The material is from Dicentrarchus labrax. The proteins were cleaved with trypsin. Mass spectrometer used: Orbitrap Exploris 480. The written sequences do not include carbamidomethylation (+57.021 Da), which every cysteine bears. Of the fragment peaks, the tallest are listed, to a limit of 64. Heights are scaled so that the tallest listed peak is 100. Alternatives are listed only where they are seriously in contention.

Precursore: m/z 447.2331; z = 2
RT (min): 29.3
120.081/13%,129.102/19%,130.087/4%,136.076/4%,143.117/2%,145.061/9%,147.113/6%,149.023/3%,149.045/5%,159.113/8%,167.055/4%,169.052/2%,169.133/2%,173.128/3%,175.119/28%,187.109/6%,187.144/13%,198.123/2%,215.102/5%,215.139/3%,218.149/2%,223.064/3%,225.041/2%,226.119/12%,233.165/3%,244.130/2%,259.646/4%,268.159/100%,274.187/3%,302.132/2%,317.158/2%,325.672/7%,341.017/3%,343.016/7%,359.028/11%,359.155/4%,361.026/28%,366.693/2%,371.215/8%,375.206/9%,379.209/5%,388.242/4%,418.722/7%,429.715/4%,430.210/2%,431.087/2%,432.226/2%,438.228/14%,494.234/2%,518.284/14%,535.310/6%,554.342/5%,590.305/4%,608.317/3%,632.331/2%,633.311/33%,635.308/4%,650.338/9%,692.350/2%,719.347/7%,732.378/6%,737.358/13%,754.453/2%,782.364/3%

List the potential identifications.
#1 GSVDFGRR (0.99)

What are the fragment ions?
120.081 imm(F), 145.061 b2, 159.113 SV-CO internal, 175.119 y1, 187.109 SV internal, 215.102 VD internal, 226.119 b3-H2O, 244.130 b3, 259.646 y4-NH3++, 268.159 y4++, 302.132 SVD internal, 317.158 y5-NH3++, 325.672 y5++, 359.155 b4, 366.693 y6-NH3++, 371.215 y3-NH3, 375.206 y6++, 388.242 y3, 418.722 y7++, 438.228 p-H2O++, 518.284 y4-NH3, 535.310 y4, 632.331 y5-H2O, 633.311 y5-NH3, 650.338 y5, 719.347 b7, 732.378 y6-NH3

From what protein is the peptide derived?
Fibrinogen beta chain (fgb, A0A8C4DSN1), residues 291 to 298.